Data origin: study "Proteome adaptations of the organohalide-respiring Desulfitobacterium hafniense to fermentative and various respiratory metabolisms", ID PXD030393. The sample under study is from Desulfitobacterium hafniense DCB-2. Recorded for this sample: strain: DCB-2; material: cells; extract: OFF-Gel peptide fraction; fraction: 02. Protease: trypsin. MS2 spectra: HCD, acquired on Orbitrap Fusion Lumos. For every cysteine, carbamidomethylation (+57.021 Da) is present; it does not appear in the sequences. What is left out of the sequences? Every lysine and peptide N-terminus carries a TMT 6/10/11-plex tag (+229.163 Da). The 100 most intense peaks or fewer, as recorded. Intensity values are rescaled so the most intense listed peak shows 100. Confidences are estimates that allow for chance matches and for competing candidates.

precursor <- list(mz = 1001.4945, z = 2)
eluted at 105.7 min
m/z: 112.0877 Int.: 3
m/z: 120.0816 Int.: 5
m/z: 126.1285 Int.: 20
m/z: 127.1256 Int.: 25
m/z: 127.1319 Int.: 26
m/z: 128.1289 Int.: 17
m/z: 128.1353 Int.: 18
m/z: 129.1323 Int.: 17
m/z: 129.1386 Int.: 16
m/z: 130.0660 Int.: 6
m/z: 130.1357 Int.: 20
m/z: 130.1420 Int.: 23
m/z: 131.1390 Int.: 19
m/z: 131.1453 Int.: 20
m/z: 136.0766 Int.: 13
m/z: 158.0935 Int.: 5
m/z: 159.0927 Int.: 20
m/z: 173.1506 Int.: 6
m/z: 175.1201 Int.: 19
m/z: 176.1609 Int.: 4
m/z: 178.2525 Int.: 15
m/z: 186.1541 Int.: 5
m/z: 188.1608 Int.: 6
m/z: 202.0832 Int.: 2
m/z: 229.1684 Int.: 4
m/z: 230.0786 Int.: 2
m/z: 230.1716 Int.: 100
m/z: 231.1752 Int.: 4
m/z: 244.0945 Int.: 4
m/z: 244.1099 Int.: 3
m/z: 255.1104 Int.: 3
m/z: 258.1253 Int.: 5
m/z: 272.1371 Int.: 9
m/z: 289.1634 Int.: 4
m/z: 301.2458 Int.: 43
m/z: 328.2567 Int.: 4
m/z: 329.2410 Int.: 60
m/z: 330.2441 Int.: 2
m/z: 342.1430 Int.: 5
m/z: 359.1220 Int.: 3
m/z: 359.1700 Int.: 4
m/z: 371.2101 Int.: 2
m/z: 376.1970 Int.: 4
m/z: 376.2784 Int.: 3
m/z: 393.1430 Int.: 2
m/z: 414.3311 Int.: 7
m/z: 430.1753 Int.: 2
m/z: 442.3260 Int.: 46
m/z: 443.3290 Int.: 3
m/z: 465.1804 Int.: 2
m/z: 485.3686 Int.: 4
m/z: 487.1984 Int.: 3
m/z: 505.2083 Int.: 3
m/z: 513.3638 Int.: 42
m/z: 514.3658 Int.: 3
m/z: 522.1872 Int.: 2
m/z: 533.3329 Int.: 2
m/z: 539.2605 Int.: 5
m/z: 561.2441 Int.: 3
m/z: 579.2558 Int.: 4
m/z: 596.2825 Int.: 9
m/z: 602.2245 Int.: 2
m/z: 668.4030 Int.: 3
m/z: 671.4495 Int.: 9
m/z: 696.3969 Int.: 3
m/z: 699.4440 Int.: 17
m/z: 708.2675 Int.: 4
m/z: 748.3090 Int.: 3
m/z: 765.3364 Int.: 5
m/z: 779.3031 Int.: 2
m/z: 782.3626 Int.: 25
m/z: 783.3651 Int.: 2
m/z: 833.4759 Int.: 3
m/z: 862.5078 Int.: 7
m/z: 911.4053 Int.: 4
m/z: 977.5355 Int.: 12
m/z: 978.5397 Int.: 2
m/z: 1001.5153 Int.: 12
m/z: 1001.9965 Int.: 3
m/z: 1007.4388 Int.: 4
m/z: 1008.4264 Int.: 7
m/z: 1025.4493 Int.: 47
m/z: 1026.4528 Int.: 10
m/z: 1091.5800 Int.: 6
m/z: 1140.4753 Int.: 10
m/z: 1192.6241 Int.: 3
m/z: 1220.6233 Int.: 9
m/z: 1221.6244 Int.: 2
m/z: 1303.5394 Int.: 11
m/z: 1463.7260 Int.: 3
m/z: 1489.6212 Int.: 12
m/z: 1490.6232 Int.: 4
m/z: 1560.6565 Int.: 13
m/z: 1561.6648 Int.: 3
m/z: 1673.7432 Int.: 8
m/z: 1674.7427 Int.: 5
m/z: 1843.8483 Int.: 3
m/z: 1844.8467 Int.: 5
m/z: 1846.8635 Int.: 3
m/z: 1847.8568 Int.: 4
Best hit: VLAWYDNEWGYSNR [99%]
Formula: C90[13C]4H129N22[15N]O26
Theoretical neutral mass: 2000.9584 Da
Precursor mass error: +8.0 ppm
Intensity explained: 88%
Bond coverage: 13 of 13
Neutral mass: 2000.974 Da
Stretches of unproven order: none
Peak annotations: 112.0877: imm. R-NH3, 126.1285: reporter ion, 127.1256: reporter ion, 127.1319: reporter ion, 128.1289: reporter ion, 128.1353: reporter ion, 129.1323: reporter ion, 129.1386: reporter ion, 130.1357: reporter ion, 130.1420: reporter ion, 131.1390: reporter ion, 131.1453: reporter ion, 136.0766: imm. Y, 158.0935: y1-NH3, 159.0927: imm. W, 175.1201: y1, 202.0832: int(SN), 230.0786: int(DN), 230.1716: tag ion, 231.1752: tag ion 13C, 244.0945: int(NE), 244.1099: int(WG), 258.1253: int(AW), 272.1371: y2-NH3, 289.1634: y2, 301.2458: a1, 329.2410: b1, 330.2441: b1 13C, 359.1220: int(DNE), 359.1700: y3-NH3, 371.2101: int(LAW), 376.1970: y3, 393.1430: int(YDN), 414.3311: a2, 430.1753: int(NEW), 442.3260: b2, 443.3290: b2 13C, 465.1804: int(WYD), 485.3686: a3, 487.1984: int(NEWG), 513.3638: b3, 514.3658: b3 13C, 522.1872: int(YDNE), 539.2605: y4, 579.2558: y5-NH3, 596.2825: y5, 671.4495: a4, 699.4440: b4, 765.3364: y6-NH3, 782.3626: y6, 783.3651: y6 13C, 862.5078: b5, 911.4053: y7, 977.5355: b6, 978.5397: b6 13C, 1007.4388: y8-H2O, 1008.4264: y8-NH3, 1025.4493: y8, 1026.4528: y8 13C, 1091.5800: b7, 1140.4753: y9, 1192.6241: a8, 1220.6233: b8, 1221.6244: b8 13C, 1303.5394: y10, 1463.7260: b10, 1489.6212: y11, 1490.6232: y11 13C, 1560.6565: y12, 1561.6648: y12 13C, 1673.7432: y13, 1674.7427: y13 13C